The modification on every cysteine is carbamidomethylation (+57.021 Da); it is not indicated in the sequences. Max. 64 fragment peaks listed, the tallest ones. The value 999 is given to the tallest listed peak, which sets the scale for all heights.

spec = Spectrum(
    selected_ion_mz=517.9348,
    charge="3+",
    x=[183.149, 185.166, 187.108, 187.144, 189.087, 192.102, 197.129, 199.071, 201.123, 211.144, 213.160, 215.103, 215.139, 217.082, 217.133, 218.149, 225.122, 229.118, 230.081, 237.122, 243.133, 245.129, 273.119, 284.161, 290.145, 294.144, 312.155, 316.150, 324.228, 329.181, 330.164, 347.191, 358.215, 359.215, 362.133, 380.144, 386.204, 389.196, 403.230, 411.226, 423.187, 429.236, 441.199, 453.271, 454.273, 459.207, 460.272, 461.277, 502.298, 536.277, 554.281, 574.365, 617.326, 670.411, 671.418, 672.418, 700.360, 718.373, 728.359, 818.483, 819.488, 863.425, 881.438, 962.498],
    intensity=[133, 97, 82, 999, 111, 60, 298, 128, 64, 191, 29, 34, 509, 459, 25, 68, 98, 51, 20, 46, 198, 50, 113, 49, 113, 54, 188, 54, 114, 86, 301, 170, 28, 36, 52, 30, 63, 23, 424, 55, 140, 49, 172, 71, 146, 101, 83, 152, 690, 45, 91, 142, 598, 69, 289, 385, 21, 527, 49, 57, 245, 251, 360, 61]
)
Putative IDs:
1. ELSELVYTDVLDR [high]
Chemical formula: C68H110N16O25
Monoisotopic mass: 1550.7828 Da
Mass error: -0.1 ppm
Backbone bonds with an ion: 9 of 12
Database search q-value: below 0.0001
Residues whose order the peaks leave open: E1-L2, L5-V6, D12-R13
Matched peaks: 502.298 is y4 | 617.326 is y5 | 718.373 is y6 | 215.139 is a2 | 217.082 is internal SE | 403.230 is y3 | 881.438 is y7 | 330.164 is b3 | 863.425 is y7-H2O | 243.133 is b2 | 312.155 is b3-H2O | 441.199 is b4-H2O | 199.071 is internal SE-H2O | 273.119 is y2-NH3 | 290.145 is y2 | 189.087 is internal SE-CO | 459.207 is b4 | 225.122 is b2-H2O | 185.166 is internal LV-CO | 554.281 is b5-H2O | 187.108 is internal DV-CO | 201.123 is internal LS | 386.204 is y3-NH3 | 962.498 is y8-H2O | 316.150 is internal TDV | 362.133 is internal YTD-H2O | 229.118 is internal LD | 429.236 is internal SELV | 215.103 is internal DV | 380.144 is internal YTD | 213.160 is internal LV | 700.360 is y6-H2O

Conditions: The sample material stems from Homo sapiens. Sample details: strain: SupT1; material: whole-cell lysate; dataset: whole-cell proteome. Proteolysis was carried out with trypsin. Source instrument: Q Exactive. Peaks come from MaxQuant's processed lists, in which most multiply charged fragments are given as 1+.